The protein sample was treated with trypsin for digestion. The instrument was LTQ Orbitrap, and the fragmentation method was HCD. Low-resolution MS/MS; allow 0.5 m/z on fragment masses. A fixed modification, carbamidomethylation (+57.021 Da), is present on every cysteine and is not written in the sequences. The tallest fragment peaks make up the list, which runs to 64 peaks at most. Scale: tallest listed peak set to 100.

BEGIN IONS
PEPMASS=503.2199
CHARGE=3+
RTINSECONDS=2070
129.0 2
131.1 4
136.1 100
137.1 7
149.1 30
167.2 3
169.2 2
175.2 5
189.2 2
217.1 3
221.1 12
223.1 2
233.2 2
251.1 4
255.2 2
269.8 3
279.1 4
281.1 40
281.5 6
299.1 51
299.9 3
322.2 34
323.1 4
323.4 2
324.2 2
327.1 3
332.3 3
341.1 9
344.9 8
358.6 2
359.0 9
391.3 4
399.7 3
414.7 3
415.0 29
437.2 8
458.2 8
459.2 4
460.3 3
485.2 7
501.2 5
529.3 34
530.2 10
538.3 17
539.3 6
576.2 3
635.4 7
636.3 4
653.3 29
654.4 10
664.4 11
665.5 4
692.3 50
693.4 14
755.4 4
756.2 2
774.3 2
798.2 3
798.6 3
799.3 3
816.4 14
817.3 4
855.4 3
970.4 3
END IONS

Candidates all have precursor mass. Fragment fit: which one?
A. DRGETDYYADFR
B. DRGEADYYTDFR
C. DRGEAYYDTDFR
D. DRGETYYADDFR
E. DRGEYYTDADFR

Candidate C.

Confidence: very strong, 99%
Fragment matches: imm Y = 136.1; y1+ = 175.2; y2+ = 322.2; y3+ = 437.2; b4+ = 458.2; b4+ M+1 = 459.2; b5+ = 529.3; b5+ M+1 = 530.2; y4+ = 538.3; y4+ M+1 = 539.3; y5-H2O+ = 635.4; y5+ = 653.3; y5+ M+1 = 654.4; a6+ = 664.4; b6+ = 692.3; b6+ M+1 = 693.4; y6+ = 816.4; y6+ M+1 = 817.3; b7+ = 855.4; b8+ = 970.4